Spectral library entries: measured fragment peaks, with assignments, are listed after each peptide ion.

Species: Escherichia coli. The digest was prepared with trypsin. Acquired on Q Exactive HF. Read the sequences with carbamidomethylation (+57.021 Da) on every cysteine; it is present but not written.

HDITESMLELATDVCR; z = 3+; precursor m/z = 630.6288
130.076; 182,
136.076; 436,
143.117; 637,
147.113; 135,
157.111; 835,
159.091; 346,
171.112; 679,
175.118; 307 = y1,
185.133; 406,
191.118; 249,
197.128; 166 = IT-H2O internal,
200.126; 144,
201.115; 135,
205.100; 450,
215.140; 285 = IT internal,
219.118; 272,
228.134; 236,
233.115; 373,
242.150; 417,
243.137; 393,
246.156; 210,
249.152; 135,
327.212; 136,
385.730; 181,
434.218; 432 = y3,
464.215; 187 = b8++,
549.242; 409 = y4,
565.267; 157,
591.310; 209,
593.307; 147,
596.270; 137 = b5,
605.327; 144,
650.292; 982 = y5,
665.284; 226 = b6-H2O,
683.295; 296 = b6,
690.711; 137,
703.310; 197 = y6-H2O,
721.327; 999 = y6,
723.322; 167,
747.402; 220,
758.413; 149,
765.898; 152,
766.397; 180,
770.453; 286,
796.324; 327 = b7-H2O,
797.364; 203,
799.376; 217,
814.335; 838 = b7,
816.398; 159 = y7-H2O,
821.430; 161,
834.414; 589 = y7,
856.452; 138,
886.961; 189,
893.472; 215,
909.487; 141,
910.492; 192,
927.420; 347 = b8,
945.452; 158 = y8-H2O,
963.458; 357 = y8,
979.023; 137,
992.536; 172,
1056.466; 745 = b9,
1139.610; 147,
1140.607; 155
Posterior probability: 99%

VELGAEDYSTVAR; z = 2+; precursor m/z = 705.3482
101.071; 95,
102.055; 103 = imm. E,
104.054; 47,
120.081; 164,
129.098; 319,
136.076; 119 = imm. Y,
147.113; 108,
159.090; 66,
169.115; 91,
171.117; 152,
175.118; 234 = y1,
183.120; 58,
185.130; 45,
197.130; 69,
199.146; 54,
201.119; 551,
215.141; 70,
228.134; 81,
229.118; 999 = b2,
242.161; 87,
243.124; 61,
246.158; 61 = y2,
249.137; 223,
260.157; 83,
277.150; 129,
288.206; 62,
342.205; 71 = b3,
343.202; 47,
353.184; 49,
357.189; 164,
371.190; 86 = ELGA internal,
374.239; 145,
400.228; 80,
446.236; 113,
470.266; 50 = b5,
487.328; 68,
528.324; 80,
533.302; 166 = y5,
556.841; 53,
559.326; 60,
591.284; 139 = y11++,
591.795; 48,
605.362; 838,
612.355; 70,
617.312; 87,
627.395; 52,
685.388; 48,
696.364; 197 = y6,
736.356; 51,
740.482; 46,
785.440; 46,
795.378; 56,
811.394; 256 = y7,
851.383; 68,
869.520; 63,
935.520; 58,
940.418; 227,
964.462; 45,
1011.474; 158 = y9,
1035.512; 61,
1068.493; 549 = y10,
1112.660; 52,
1134.578; 53,
1181.579; 245 = y11
Posterior probability: 99%

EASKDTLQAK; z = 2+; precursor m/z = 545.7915
84.116; 150,
85.913; 25,
92.056; 23,
103.010; 31,
121.742; 27,
129.104; 383 = y1-H2O,
130.087; 31 = y1-NH3,
144.809; 25,
147.115; 180 = y1,
155.084; 36,
173.094; 139 = a2,
201.089; 42 = b2,
209.980; 26,
216.138; 135 = SK internal,
218.154; 237 = y2,
219.767; 26,
270.114; 30 = b3-H2O,
306.717; 30,
329.189; 38 = y3-NH3,
359.831; 29,
445.752; 202 = y8++,
481.278; 116 = y9++,
527.784; 97,
536.784; 999 = precursor-H2O++,
538.297; 39,
560.345; 46 = y5,
593.138; 30,
646.936; 32,
675.363; 194 = y6,
676.385; 46,
803.475; 31 = y7,
846.409; 29,
856.428; 35 = b8-NH3,
890.503; 59 = y8,
932.525; 32,
944.502; 35 = y9-NH3
Posterior probability: 99%

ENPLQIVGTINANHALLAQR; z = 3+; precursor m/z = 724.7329
157.126; 159,
175.119; 307 = y1,
182.128; 228,
183.132; 615,
185.140; 185,
187.089; 109,
200.139; 780,
201.124; 185,
210.123; 214,
211.134; 281,
217.134; 281,
226.084; 211 = b2-H2O,
228.138; 415,
242.152; 160,
244.092; 389 = b2,
245.125; 164,
300.154; 212,
323.135; 236 = b3-H2O,
339.202; 654 = PLQ internal,
341.155; 121,
374.214; 174 = y3,
391.195; 112,
436.218; 149 = b4-H2O,
452.287; 177 = PLQI internal,
487.299; 133 = y4,
554.304; 132 = y10++,
564.274; 114 = b5-H2O,
589.309; 148,
600.382; 139 = y5,
601.353; 130,
610.308; 630,
634.690; 116,
635.024; 183,
643.704; 303 = y18+++,
644.039; 399 = y18+++ M+1,
647.367; 186,
652.300; 152,
671.420; 165 = y6,
681.371; 130 = y13-NH3++,
689.880; 745 = y13++,
714.867; 157,
715.367; 174,
726.395; 122,
730.902; 132 = y14-NH3++,
739.414; 859 = y14++,
795.957; 572 = y15++,
799.370; 250,
808.474; 147 = y7,
851.476; 354,
859.987; 393 = y16++,
888.458; 167,
916.528; 145 = y17++,
922.521; 146 = y8,
946.439; 309,
947.461; 298,
965.052; 172 = y18++,
975.488; 351,
1075.476; 120,
1076.481; 125,
1107.598; 226 = y10,
1122.564; 120,
1219.608; 999,
1261.551; 133,
1378.745; 131 = y13
Posterior probability: 99%